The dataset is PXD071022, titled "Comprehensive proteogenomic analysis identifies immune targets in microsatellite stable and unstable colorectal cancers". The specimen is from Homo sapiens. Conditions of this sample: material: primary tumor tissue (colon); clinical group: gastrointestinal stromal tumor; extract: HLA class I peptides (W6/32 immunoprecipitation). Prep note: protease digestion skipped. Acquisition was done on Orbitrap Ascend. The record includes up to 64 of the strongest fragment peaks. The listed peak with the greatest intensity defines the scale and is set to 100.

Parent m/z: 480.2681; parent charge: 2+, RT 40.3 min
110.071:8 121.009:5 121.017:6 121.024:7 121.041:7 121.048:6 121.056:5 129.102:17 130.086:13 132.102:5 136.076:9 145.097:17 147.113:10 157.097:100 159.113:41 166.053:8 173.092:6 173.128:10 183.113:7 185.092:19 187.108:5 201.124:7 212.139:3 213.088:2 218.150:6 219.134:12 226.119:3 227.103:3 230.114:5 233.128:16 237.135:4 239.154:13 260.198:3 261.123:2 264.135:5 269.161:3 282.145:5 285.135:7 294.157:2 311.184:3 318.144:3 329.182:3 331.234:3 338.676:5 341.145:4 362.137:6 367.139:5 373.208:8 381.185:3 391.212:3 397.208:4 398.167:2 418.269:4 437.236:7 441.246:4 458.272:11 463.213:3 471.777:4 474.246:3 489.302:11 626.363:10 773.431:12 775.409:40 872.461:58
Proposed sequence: SVFHASLAK
Confidence in the match: very high, 99%
Alternatives: nothing close
Mods: none
Calculated monoisotopic mass: 958.5236 Da
Mass error: -2.0 ppm
Share of listed intensity explained: 23%
Bonds covered: 7 of 8
Precursor neutral mass: 958.522 Da
Peak assignments:
110.071 8 immonium H
121.009 5 ?
121.017 6 ?
121.024 7 ?
121.041 7 ?
121.048 6 ?
121.056 5 ?
129.102 17 y1-H2O
130.086 13 y1-NH3
132.102 5 ?
136.076 9 ?
145.097 17 ?
147.113 10 y1
157.097 100 ?
159.113 41 a2
166.053 8 ?
173.092 6 ?
173.128 10 ?
183.113 7 ?
185.092 19 ?
187.108 5 b2
201.124 7 y2-NH3
212.139 3 ?
213.088 2 ?
218.150 6 y2
219.134 12 ?
226.119 3 ?
227.103 3 ?
230.114 5 ?
233.128 16 ?
237.135 4 ?
239.154 13 ?
260.198 3 ?
261.123 2 ?
264.135 5 ?
269.161 3 ?
282.145 5 ?
285.135 7 ?
294.157 2 ?
311.184 3 ?
318.144 3 ?
329.182 3 ?
331.234 3 y3
338.676 5 ?
341.145 4 ?
362.137 6 ?
367.139 5 ?
373.208 8 ?
381.185 3 ?
391.212 3 ?
397.208 4 ?
398.167 2 ?
418.269 4 y4
437.236 7 ?
441.246 4 ?
458.272 11 ?
463.213 3 ?
471.777 4 ?
474.246 3 ?
489.302 11 y5
626.363 10 y6
773.431 12 y7
775.409 40 ?
872.461 58 ?
Probably co-isolated: SPPYGPRSV (2+), giving b2 185.092, b3 282.145, y4 458.272, y7 775.409, y8 872.461